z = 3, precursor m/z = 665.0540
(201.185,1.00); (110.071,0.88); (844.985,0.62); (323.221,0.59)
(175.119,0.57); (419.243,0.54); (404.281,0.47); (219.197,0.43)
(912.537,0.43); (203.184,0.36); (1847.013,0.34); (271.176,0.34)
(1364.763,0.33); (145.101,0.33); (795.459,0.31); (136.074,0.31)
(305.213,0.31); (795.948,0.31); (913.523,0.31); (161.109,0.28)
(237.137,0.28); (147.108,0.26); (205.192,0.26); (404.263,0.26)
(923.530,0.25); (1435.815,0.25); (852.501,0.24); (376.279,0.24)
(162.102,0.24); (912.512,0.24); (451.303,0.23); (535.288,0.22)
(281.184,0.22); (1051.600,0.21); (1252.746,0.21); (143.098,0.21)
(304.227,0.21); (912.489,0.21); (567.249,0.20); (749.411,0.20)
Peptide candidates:
- (itraq8)-VHAEIARPNLQTALR 0.90
PTMs: an iTRAQ 8-plex tag on the N-terminus
Molecular formula: C80[13C]7H149N28[15N]O24
Monoisotopic mass: 1992.1535 Da
Error: -6.7 ppm
Share of listed intensity explained: 38%
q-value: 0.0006
Stretches of unproven order: A3-E4, I5-R7, P8-L14
Ion assignments: y1+ 175.119, y8+ 912.537, y11+ 1252.746, y14++ 795.459, b1+ 404.281, b2++ 271.176, y9-NH3+ 1051.600, y12-NH3+ 1364.763, y13-NH3+ 1435.815, b13-NH3++ 844.985, a1+ 376.279, imm H 110.071, intact tag 305.213

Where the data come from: Species sampled: Felis catus. Experimental condition: time: 7 days post-infection. Proteolysis was carried out with trypsin. Run on TripleTOF 5600.